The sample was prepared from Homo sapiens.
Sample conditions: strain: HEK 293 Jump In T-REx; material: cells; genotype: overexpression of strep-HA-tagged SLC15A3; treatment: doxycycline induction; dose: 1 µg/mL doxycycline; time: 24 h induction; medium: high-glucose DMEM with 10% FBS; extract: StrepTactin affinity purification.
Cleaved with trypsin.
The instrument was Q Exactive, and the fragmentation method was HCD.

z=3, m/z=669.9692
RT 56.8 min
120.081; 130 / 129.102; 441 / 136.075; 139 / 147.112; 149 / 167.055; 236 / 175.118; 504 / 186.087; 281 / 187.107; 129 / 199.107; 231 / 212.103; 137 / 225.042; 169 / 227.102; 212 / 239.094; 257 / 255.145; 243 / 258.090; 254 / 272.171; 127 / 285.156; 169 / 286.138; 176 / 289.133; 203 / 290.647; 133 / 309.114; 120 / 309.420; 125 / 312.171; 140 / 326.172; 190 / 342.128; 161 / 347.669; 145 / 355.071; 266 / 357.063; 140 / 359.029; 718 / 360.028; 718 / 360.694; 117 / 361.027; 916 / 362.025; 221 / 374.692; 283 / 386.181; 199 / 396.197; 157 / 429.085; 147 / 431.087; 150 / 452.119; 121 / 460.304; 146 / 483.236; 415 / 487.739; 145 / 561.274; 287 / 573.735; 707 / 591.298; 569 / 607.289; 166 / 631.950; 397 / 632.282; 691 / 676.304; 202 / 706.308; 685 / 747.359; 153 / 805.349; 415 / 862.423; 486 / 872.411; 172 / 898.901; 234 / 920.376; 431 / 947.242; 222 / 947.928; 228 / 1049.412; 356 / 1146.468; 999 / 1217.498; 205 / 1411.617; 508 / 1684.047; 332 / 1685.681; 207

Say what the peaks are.
  175.118 y1 +R
  561.274 y4 +EAW
  676.304 y5 +D
  805.349 y6 +E
  920.376 y7 +D
  1049.412 y8 +E
  1146.468 y9 +P
  573.735 y9²⁺
  1217.498 y10 +A
  1411.617 y12 +PP
  706.308 y12²⁺
  898.901 y15²⁺ +PC[+57.0215]K
  631.950 y16³⁺ +P
  212.103 b3 +GGP
  347.669 b7²⁺
  396.197 b8²⁺ +P
  862.423 b9 +A
  342.128 int(PED)
  483.236 int(PPC[+57.0215]K)
  632.282 y16³⁺ M+1

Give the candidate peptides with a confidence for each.
GGPPC[+57.0215]KPPAPEDEDEAWR
Confidence: 0.99